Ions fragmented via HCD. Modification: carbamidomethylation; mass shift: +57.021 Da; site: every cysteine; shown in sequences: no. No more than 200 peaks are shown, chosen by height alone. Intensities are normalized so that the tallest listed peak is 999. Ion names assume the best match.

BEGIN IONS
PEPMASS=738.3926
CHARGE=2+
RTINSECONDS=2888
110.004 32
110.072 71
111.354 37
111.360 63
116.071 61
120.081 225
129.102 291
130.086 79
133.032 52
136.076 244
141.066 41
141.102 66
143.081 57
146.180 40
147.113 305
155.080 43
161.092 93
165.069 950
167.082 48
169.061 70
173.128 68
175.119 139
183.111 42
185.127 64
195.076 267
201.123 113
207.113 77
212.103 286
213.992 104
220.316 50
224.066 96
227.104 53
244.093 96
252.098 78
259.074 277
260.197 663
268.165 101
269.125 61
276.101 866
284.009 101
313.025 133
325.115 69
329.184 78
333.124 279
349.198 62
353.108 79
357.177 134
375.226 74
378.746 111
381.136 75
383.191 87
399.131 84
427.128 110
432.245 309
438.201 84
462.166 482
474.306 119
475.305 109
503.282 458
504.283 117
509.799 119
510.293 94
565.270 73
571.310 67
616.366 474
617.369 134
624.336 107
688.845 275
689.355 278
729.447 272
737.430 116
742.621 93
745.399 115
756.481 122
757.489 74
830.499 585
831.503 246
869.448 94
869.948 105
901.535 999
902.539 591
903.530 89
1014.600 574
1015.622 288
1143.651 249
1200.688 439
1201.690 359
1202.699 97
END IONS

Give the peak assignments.
901.54 is y9, 276.10 is b2, 260.20 is y2, 902.54 is y9 13C, 830.50 is y8, 462.17 is b4, 616.37 is y6, 503.28 is y5, 1200.69 is y12, 1201.69 is y12 13C, 432.25 is y4, 147.11 is y1, 129.10 is y1-H2O, 212.10 is b2-CH4SO, 333.12 is b3, 259.07 is b2-NH3, 729.45 is y7, 1143.65 is y11, 831.50 is y8 13C, 357.18 is int(LAGD), 617.37 is y6 13C, 504.28 is y5 13C, 1202.70 is y12 13C2, 244.09 is int(AGD), 130.09 is y1-NH3, 375.23 is y3, 185.13 is int(IA), 269.13 is b3-CH4SO

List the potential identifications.
M(ox)QGEIATILAGDIK (confidence 99%)